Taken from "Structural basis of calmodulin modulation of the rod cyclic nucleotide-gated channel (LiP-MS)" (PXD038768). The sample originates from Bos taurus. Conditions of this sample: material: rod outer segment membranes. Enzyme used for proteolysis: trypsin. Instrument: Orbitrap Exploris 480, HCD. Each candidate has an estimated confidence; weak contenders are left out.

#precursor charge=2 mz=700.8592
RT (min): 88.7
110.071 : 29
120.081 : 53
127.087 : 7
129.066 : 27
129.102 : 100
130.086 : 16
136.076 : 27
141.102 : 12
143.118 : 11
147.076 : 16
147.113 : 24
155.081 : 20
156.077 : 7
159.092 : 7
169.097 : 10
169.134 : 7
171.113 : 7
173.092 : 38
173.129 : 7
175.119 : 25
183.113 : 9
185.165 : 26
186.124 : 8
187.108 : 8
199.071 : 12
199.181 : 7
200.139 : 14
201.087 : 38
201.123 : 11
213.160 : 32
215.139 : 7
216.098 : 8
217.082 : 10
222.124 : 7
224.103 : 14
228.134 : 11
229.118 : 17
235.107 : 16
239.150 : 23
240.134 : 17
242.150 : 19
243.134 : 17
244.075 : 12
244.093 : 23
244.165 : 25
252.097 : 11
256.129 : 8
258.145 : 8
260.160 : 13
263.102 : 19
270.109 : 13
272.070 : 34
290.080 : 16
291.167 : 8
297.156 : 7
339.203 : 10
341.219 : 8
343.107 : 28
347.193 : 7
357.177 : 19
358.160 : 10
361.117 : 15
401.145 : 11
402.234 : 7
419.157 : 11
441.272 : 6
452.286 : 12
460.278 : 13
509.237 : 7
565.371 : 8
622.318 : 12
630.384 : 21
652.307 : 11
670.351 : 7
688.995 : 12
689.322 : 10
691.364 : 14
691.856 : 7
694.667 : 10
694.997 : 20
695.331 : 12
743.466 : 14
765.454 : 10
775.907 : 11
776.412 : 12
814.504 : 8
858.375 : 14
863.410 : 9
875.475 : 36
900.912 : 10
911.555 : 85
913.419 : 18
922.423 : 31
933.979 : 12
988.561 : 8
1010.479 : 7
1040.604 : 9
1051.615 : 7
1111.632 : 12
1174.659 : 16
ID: EC[Carbamidomethyl]AEPALGLLAEK, probability 0.99
Formula: C60H101N15O21S; Theoretical neutral mass: 1399.7017 Da; Precursor mass error: +1.5 ppm; Protein: Acid sensing ion channel subunit 2 (ASIC2, A0A3Q1LNV5); Residues whose order the peaks leave open: E1-C2, G8-L9, A11-E12
Explained peaks: 147.11 (y(1)); 347.19 (y(3)); 460.28 (y(4)); 630.38 (y(6)); 743.47 (y(7)); 814.50 (y(8)); 911.56 (y(9)); 1040.60 (y(10)); 1111.63 (y(11)); 290.08 (b(2)); 361.12 (b(3)); 129.10 (y(1)-18); 130.09 (y(1)-17); 258.15 (y(2)-18); 272.07 (b(2)-18); 343.11 (b(3)-18); 691.86 (p-18(2+))